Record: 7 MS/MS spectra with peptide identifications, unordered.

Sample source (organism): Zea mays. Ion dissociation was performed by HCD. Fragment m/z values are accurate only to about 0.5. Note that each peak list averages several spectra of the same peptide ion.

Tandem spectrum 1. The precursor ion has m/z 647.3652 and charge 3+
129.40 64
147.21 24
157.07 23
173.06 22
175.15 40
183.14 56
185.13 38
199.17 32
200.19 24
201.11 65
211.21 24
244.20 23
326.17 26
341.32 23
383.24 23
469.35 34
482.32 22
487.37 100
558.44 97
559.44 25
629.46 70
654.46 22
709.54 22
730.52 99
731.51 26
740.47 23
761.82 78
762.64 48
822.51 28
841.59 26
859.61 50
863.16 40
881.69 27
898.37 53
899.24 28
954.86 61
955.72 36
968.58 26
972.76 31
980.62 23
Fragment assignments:
- y1, 175.15
- y5, 487.37
- y5(2+), 244.20
- y6, 558.44
- y7, 629.46
- y8, 730.52
- y9, 859.61
- y10, 972.76
- b9, 968.58
- y3-18, 341.32
- y5-18, 469.35
- b2-18, 211.21
- b3-18, 326.17
- b4-18, 383.24
- b5-18, 482.32
- b7-18, 709.54
- b8-18, 822.51
- a2 or b4(2+), 201.11
- y6 13C, 559.44
- y8 13C, 731.51
Leading candidate: EVDGVKVLQLETAAGAAIR
Reliability: fairly confident, 90%

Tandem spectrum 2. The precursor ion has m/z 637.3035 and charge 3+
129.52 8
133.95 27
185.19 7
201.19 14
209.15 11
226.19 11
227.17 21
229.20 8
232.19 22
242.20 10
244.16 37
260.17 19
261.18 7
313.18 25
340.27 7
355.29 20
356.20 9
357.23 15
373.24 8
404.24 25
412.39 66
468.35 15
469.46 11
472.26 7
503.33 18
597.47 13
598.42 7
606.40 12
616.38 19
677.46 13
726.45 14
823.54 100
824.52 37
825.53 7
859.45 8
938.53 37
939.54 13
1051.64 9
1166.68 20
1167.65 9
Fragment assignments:
- y3, 355.29
- y4, 468.35
- y5, 597.47
- y6, 726.45
- y7, 823.54
- y7(2+), 412.39
- y8, 938.53
- y9, 1051.64
- y10, 1166.68
- b2, 244.16
- b3, 404.24
- b4, 503.33
- b5, 616.38
- b7, 859.45
- y2-17, 201.19
- b2-18, 226.19
- b2-17, 227.17
- y7 13C, 824.52
- y8 13C, 939.54
- y10 13C, 1167.65
Leading candidate: DQC(cam)VLQDIDPEELHAK
Reliability: confident, 99%

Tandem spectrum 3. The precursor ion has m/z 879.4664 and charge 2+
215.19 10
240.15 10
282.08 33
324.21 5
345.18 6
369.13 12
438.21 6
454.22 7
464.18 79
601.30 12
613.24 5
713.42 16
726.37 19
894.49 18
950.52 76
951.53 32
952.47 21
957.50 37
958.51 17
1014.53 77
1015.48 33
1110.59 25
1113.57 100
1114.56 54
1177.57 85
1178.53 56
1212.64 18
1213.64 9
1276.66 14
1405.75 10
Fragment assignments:
- y3, 345.18
- y7, 713.42
- y9, 957.50
- y10, 1014.53
- y11, 1177.57
- y12, 1276.66
- b3, 282.08
- b5-18, 464.18
- b7-18, 726.37
- a5, 454.22
- y9 13C, 958.51
- y10 13C, 1015.48
- y11 13C, 1178.53
Leading candidate: (ac)-AAPVTVYGPM(ox)LSPAVAR
Reliability: fairly confident, 90%

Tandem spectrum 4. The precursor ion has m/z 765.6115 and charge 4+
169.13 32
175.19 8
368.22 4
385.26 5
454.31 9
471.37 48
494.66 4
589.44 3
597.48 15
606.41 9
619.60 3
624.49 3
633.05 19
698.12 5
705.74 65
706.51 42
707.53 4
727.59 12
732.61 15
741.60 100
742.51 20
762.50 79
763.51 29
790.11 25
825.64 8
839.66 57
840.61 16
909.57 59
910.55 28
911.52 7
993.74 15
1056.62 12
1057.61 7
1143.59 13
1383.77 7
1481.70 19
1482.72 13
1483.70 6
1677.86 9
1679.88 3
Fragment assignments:
- y1, 175.19
- y5, 471.37
- y8, 762.50
- y9, 909.57
- y10, 1056.62
- y11, 1143.59
- y17(2+), 825.64
- b12(2+), 606.41
- b15(2+), 705.74
- b16, 1481.70
- b16(2+), 741.60
- b16(3+), 494.66
- b18, 1677.86
- b18(2+), 839.66
- y5-17, 454.31
- b4-18, 385.26
- b13-18(2+), 633.05
- b22-18(2+), 993.74
- b12-18(2+) or b6, 597.48
- b16-18(2+) or y15-18(2+), 732.61
- y16(2+) or b17(2+), 790.11
- y8 13C, 763.51
- y9 13C, 910.55
- y10 13C, 1057.61
- b16 13C, 1482.72
Leading candidate: DTEGHGTHTSSTAAGAPVPAASFFGYAPGAAR
Reliability: fairly confident, 90%

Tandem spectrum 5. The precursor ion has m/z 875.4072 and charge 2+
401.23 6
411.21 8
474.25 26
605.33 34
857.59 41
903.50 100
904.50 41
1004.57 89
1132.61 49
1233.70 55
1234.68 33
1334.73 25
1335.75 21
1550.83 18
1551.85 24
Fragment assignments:
- y4, 474.25
- y5, 605.33
- y8, 903.50
- y9, 1004.57
- y10, 1132.61
- y11, 1233.70
- y12, 1334.73
- y14, 1550.83
- y11 13C, 1234.68
- y12 13C, 1335.75
Leading candidate: AQESTTQTGIQMDPSR
Reliability: confident, 99%

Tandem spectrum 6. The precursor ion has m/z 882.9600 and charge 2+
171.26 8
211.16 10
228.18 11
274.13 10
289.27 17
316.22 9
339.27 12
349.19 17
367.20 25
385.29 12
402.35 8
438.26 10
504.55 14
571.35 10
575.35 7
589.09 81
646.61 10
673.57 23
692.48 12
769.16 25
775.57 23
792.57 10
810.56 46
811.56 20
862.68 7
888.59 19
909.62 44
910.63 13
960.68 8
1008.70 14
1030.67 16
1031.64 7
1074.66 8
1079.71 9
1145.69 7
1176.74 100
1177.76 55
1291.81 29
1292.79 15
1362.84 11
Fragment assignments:
- y3, 289.27
- y4, 402.35
- y7, 673.57
- y8, 810.56
- y9, 909.62
- y10, 1008.70
- y11, 1079.71
- y12, 1176.74
- y12(2+), 589.09
- y13, 1291.81
- y13(2+), 646.61
- y14, 1362.84
- y16(2+), 769.16
- b3, 316.22
- y8-18, 792.57
- b2-18, 211.16
- b4-18, 385.29
- b6-18, 571.35
- b11-18, 1074.66
- b12-18, 1145.69
- y8 13C, 811.56
- y9 13C, 910.63
- y12 13C, 1177.76
Leading candidate: EVSSADPAVVHAEALAAK
Reliability: confident, 99%

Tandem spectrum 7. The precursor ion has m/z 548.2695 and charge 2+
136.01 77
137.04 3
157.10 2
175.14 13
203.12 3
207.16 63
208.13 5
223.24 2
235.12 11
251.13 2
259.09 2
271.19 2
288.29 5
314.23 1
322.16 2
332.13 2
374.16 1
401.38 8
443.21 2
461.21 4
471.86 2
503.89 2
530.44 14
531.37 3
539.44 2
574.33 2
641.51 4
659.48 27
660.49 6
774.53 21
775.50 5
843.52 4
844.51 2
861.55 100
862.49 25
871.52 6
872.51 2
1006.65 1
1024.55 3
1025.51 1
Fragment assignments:
- y1, 175.14
- y2, 288.29
- y3, 401.38
- y4, 530.44
- y5, 659.48
- y6, 774.53
- y7, 861.55
- y8, 1024.55
- b2, 235.12
- y2-17, 271.19
- y5-18, 641.51
- y7-18, 843.52
- y8-18(2+), 503.89
- a2, 207.16
- imm Y, 136.01
- y4 13C, 531.37
- y5 13C, 660.49
- y6 13C, 775.50
- y7 13C, 862.49
- y8 13C, 1025.51
Leading candidate: AYSDEEIIR
Reliability: confident, 99%